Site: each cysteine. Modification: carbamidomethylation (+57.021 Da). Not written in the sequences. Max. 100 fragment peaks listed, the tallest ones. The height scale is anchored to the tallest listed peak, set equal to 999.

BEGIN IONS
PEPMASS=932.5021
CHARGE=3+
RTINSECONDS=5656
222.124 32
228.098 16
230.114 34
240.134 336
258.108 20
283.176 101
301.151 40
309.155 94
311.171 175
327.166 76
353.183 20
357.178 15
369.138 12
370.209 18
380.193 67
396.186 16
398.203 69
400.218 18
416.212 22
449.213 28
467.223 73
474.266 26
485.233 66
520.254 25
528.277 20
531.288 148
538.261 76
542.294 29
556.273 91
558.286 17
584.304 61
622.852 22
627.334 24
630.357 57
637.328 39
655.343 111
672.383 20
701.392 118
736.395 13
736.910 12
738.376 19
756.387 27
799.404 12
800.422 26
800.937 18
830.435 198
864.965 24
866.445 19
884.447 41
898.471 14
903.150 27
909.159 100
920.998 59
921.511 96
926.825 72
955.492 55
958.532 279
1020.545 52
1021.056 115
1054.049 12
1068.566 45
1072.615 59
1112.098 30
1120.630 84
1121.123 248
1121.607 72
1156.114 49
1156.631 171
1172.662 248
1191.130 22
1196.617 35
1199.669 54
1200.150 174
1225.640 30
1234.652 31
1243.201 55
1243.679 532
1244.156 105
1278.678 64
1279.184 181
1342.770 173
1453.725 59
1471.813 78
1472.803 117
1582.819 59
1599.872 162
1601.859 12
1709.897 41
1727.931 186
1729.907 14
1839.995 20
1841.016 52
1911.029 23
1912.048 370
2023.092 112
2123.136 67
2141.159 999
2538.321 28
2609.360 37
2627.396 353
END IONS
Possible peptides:
1) APAASSAVTQALQQEVATLKEAVGGLER: high
Mods: none; Formula: C119H203N35O42; Calculated monoisotopic mass: 2794.4825 Da; Matched intensity: 69%
Ion assignments: y20+ (2141.16); y18+ (1912.05); y26+ (2627.40); b3+ (240.13); y9+ (958.53); y11+ (1172.66); y8+ (830.44); y16+ (1727.93); y25++ M+1 (1279.18); b4+ (311.17); y13+ (1342.77); y15+ (1599.87); y5+ (531.29); y7+ (701.39); y19-NH3+ (2023.09); b8+ (655.34); a4+ (283.18); b7+ (556.27); y14+ (1471.81); b7-H2O+ (538.26); int(PAAS) (327.17); b6-H2O+ (467.22); parent-NH3+++ (926.83); b5+ (398.20); y20-H2O+ (2123.14); b5-H2O+ (380.19); b6+ (485.23); y25++ (1278.68); y17++ (921.00); b15+ (1453.73); y6+ (630.36); b11+ (955.49); y17+ (1841.02); y19++ (1020.55); b12+ (1068.57); y16-H2O+ (1709.90); b10+ (884.45); int(TQA) (301.15); b8-H2O+ (637.33); y26-H2O+ (2609.36); b13+ (1196.62); int(TQ) (230.11); b3-H2O+ (222.12); y24-NH3++ (1234.65); y21-NH3++ (1112.10); y25-H2O+ (2538.32); b9+ (756.39); y4+ (474.27); y23-NH3++ (1191.13); a7+ (528.28); int(QE) (258.11); b10-H2O+ (866.45); b9-H2O+ (738.38); y3-NH3+ (400.22); a5+ (370.21); int(QEV) (357.18)

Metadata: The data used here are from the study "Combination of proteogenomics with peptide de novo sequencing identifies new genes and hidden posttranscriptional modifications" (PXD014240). The biological source of the sample is Sordaria macrospora. Sample conditions: strain: R19027 (wild type); genotype: wild type; genome: PRJNA391581; material: mycelium; time: 7 days; medium: BMM liquid medium; method: trypsin digestion, pH 8. Protein cleavage by trypsin.